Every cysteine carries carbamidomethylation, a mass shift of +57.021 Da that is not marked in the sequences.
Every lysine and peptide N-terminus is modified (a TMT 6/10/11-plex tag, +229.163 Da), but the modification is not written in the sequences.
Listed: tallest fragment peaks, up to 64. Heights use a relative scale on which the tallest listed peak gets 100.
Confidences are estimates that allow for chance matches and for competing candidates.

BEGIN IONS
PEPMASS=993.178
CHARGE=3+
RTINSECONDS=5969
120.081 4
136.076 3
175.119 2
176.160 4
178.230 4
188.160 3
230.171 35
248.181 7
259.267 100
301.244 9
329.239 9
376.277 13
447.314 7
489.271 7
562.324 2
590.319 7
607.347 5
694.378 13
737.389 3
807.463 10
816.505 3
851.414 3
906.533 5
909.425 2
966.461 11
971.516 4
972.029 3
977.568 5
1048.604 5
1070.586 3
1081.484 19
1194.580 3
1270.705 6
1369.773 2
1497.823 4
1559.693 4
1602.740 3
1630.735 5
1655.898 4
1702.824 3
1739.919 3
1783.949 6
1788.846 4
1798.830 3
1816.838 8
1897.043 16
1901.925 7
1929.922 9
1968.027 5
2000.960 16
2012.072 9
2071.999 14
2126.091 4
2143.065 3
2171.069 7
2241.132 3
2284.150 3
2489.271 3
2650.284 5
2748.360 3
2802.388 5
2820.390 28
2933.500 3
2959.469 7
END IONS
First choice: unknown

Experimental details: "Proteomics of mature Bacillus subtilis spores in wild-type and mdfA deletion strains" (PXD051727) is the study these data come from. The sample material stems from Bacillus subtilis PY79. Sample conditions: strain: PY79; material: mature spores; extract: high pH reversed-phase peptide fraction; fraction: 6. Digestion enzyme: trypsin. Which instrument? Orbitrap Fusion.